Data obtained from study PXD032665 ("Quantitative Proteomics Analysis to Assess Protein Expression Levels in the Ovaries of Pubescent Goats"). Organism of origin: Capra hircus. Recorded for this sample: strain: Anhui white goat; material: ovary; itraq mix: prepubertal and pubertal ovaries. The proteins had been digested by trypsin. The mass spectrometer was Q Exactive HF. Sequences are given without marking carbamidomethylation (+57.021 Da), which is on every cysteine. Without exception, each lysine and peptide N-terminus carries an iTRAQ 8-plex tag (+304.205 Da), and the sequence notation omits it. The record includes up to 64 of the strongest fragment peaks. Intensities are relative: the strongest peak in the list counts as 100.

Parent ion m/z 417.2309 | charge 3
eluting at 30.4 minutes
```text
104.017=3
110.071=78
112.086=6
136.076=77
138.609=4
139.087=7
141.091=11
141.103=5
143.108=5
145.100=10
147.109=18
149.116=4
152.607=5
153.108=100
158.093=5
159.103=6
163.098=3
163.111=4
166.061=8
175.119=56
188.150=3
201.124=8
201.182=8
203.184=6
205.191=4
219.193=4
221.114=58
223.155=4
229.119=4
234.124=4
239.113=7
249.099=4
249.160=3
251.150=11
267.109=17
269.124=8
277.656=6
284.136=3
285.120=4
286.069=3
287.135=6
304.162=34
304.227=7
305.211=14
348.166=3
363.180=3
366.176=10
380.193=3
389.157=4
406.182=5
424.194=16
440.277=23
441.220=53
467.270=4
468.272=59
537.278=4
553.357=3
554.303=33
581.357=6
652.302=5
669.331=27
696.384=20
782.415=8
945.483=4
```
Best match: YLDIHER
Reliability: 0.99
PTMs: only the fixed ones
Intensity explained: 70%
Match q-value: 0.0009
Order not fixed by the main ion series: none
Assigned peaks:
imm H 110.071
imm Y 136.076
b(1) 468.272
y(3)++ 221.114
y(1) 175.119
y(3) 441.220
y(2) 304.162
y(4) 554.303
y(5) 669.331
a(1) 440.277
b(3) 696.384
internal HE 267.109
y(3)-NH3 424.194
tag ion 305.211
internal IH 251.150
internal DIH 366.176
internal LD-CO 201.124
y(6) 782.415
internal HE-CO 239.113
b(2) 581.357
y(4)++ 277.656
y(2)-NH3 287.135
imm R-NH3 112.086
y(5)-NH3 652.302
y(1)-NH3 158.093
internal IH-CO 223.155
internal HE-H2O 249.099
internal LD 229.119
y(4)-NH3 537.278
internal IHE 380.193